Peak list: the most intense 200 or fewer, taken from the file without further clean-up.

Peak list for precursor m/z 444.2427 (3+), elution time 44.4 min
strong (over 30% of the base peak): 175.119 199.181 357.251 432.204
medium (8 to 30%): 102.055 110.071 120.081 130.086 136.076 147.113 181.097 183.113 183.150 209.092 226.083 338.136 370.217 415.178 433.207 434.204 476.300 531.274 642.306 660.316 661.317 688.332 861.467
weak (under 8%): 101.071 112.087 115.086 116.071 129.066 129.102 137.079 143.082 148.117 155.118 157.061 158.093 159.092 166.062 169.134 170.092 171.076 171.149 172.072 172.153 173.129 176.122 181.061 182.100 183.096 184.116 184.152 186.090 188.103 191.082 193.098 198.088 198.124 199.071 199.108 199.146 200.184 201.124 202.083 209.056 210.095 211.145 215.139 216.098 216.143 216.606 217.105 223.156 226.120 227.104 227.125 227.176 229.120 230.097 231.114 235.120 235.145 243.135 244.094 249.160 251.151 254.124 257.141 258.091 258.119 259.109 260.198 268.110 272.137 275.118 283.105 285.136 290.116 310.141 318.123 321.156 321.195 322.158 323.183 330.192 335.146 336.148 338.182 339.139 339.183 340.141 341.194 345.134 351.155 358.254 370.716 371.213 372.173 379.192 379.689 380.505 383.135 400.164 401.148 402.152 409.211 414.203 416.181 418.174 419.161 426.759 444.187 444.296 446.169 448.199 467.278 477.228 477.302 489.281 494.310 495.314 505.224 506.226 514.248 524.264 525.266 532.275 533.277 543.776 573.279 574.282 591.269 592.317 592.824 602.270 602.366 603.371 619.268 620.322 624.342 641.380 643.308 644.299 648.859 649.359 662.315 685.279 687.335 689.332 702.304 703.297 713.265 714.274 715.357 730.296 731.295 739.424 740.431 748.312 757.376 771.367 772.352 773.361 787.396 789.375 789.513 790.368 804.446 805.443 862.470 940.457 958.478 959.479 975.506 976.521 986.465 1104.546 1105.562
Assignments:
| m/z | ion |
|---|---|
| 147.113 | y1 +K |
| 260.198 | y2 +I |
| 357.251 | y3 +P |
| 494.310 | y4 +H |
| 641.380 | y5 +F |
| 321.195 | y5^2+ |
| 804.446 | y6 +Y |
| 861.467 | y7 +G |
| 975.506 | y8 +N |
| 1104.546 | y9 +E |
| 227.176 | b2 +LI |
| 129.102 | y1-18 |
| 130.086 | y1-17 |
| 476.300 | y4-18 |
| 958.478 | y8-17 |
| 543.776 | y9-18^2+ |
| 199.181 | a2 |
| 414.203 | internal IENG |
| 448.199 | internal YFH |
| 505.224 | internal GYFH |
| 102.055 | imm. E |
| 110.071 | imm. H |
| 120.081 | imm. F |
| 136.076 | imm. Y |
| 137.079 | imm. Y isotope |
| 148.117 | y1 isotope |
| 200.184 | a2 isotope |
| 358.254 | y3 isotope |
| 477.302 | y4-18 isotope |
| 495.314 | y4 isotope |
| 506.226 | internal GYFH isotope |
| 805.443 | y6 isotope |
| 862.470 | y7 isotope |
| 959.479 | y8-17 isotope |
Best match: LIENGYFHPIK (confidence 99%)
PTMs: none
Mass error: -1.4 ppm
Share of listed intensity explained: 27%
Bonds covered: 9 of 10
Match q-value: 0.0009
Protein: Coagulation factor XIII B chain isoform X1 (F13B, A0A6J2EMU4)
Location: 217-227
Protein's organism: Zalophus californianus
Precursor neutral mass: 1329.706 Da

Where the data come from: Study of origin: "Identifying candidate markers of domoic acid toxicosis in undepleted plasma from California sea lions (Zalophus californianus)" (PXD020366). The biological material was derived from Zalophus californianus. Sample details: material: plasma, undepleted. The sample was digested using trypsin. These spectra were measured on Orbitrap Fusion Lumos.